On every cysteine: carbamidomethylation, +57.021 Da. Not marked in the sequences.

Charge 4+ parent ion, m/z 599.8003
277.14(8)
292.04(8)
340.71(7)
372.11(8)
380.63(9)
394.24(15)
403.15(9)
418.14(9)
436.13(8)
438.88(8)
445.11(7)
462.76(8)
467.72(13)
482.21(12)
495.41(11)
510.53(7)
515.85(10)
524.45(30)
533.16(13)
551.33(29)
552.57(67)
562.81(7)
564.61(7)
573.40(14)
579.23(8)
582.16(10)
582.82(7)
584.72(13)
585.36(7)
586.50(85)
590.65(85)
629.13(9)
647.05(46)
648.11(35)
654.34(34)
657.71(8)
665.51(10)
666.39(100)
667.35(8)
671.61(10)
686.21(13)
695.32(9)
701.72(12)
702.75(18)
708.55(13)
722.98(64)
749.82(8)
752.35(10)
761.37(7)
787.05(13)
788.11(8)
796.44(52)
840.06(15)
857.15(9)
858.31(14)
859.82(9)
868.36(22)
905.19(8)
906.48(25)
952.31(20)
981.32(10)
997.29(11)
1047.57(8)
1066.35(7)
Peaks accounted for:
y9++	495.41
y12++	666.39
y13++	722.98
y14++	796.44
y15++	840.06
y16++	868.36
y18++	981.32
y18+++	654.34
b4	436.13
b5	533.16
b9	952.31
b11++	590.65
b12++	647.05
b4-H2O	418.14
b10-H2O	1047.57
y3-H2O or b8++	403.15
Best candidate: NGTYPQGSFLNIDIPTDAAHHK (prob. 0.99)
PTMs: none | Theoretical neutral mass: 2395.1557 Da | Precursor mass error: +6.8 ppm | Bonds covered: 10 of 21 | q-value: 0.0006 | Observed mass: 2395.172 Da

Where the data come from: Source organism: Oryza sativa. Sample conditions: material: undifferentiated cultured cells; extract: tryptic digest; fraction: IEF fraction 4. The digestion used trypsin. Data were collected on LTQ Orbitrap. Fragment tolerance: 0.5 m/z.